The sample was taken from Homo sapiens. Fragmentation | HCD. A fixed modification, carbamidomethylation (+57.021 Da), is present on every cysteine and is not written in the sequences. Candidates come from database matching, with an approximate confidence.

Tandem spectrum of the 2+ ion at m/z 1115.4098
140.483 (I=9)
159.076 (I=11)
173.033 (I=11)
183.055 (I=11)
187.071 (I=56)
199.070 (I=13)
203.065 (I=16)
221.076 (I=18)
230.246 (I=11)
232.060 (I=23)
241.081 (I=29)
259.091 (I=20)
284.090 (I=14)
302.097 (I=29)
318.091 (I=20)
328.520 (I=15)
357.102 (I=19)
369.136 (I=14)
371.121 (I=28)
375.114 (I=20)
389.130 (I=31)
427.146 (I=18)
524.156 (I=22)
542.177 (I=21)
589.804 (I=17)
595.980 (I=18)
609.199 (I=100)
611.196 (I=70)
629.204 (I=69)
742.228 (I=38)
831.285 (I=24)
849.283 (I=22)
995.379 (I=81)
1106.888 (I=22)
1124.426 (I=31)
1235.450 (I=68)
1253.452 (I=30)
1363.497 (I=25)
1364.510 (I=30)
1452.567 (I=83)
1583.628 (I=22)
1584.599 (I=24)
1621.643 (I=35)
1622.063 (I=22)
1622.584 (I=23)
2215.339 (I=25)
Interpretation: EEGEDSMAQEEKEETGDDSD [0.90]
Modified residues: none
Formula: C84H128N22O47S
Monoisotopic mass: 2228.8023 Da
Taxon: Homo sapiens
Measured neutral mass: 2228.805 Da
Ions assigned:
140.483 (I=9) unassigned
159.076 (I=11) TG internal
173.033 (I=11) unassigned
183.055 (I=11) unassigned
187.071 (I=56) EG internal
199.070 (I=13) unassigned
203.065 (I=16) y2-H2O
221.076 (I=18) y2
230.246 (I=11) unassigned
232.060 (I=23) unassigned
241.081 (I=29) b2-H2O
259.091 (I=20) b2
284.090 (I=14) unassigned
302.097 (I=29) GED internal
318.091 (I=20) y3-H2O
328.520 (I=15) unassigned
357.102 (I=19) unassigned
369.136 (I=14) unassigned
371.121 (I=28) unassigned
375.114 (I=20) GDDS internal
389.130 (I=31) GEDS internal
427.146 (I=18) b4-H2O
524.156 (I=22) unassigned
542.177 (I=21) b5-H2O
589.804 (I=17) unassigned
595.980 (I=18) unassigned
609.199 (I=100) y6
611.196 (I=70) unassigned
629.204 (I=69) b6-H2O
742.228 (I=38) unassigned
831.285 (I=24) b8-H2O
849.283 (I=22) b8
995.379 (I=81) y9
1106.888 (I=22) precursor-NH3++
1124.426 (I=31) y10
1235.450 (I=68) b11
1253.452 (I=30) y11
1363.497 (I=25) y12-H2O
1364.510 (I=30) y12-NH3
1452.567 (I=83) y13
1583.628 (I=22) y14
1584.599 (I=24) unassigned
1621.643 (I=35) b14
1622.063 (I=22) unassigned
1622.584 (I=23) unassigned
2215.339 (I=25) unassigned